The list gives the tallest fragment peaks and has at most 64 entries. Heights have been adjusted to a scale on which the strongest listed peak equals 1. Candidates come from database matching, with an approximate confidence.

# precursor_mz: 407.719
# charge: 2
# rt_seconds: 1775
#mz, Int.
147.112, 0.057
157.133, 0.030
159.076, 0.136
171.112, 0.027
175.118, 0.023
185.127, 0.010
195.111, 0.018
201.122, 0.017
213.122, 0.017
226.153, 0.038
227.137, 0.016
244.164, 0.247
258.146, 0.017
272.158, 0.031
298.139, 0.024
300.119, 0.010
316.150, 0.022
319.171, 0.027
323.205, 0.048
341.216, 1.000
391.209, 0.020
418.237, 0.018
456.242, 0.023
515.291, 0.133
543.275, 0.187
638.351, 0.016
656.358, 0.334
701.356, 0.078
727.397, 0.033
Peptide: SALSDPPK
How sure: 0.99
Modifications: none
Monoisotopic mass: 813.4232 Da
Share of listed intensity explained: 86%
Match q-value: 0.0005
Peptide ends: one end was not made by the enzyme
Ion assignments: 147.11 is y1 | 244.16 is y2 | 341.22 is y3 | 456.24 is y4 | 543.28 is y5 | 656.36 is y6 | 727.40 is y7 | 159.08 is b2 | 272.16 is b3 | 226.15 is y2-H2O | 227.14 is y2-NH3 | 323.21 is y3-H2O | 638.35 is y6-H2O | 157.13 is internal AL-CO | 185.13 is internal AL | 195.11 is internal PP | 201.12 is internal LS | 298.14 is internal LSD-H2O | 300.12 is internal SDP | 316.15 is internal LSD

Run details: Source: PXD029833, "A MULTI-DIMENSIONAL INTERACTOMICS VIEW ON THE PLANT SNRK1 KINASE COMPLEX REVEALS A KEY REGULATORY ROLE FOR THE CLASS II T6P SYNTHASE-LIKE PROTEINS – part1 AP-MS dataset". In terms of species, the sample is from Arabidopsis thaliana. For digestion, trypsin was used.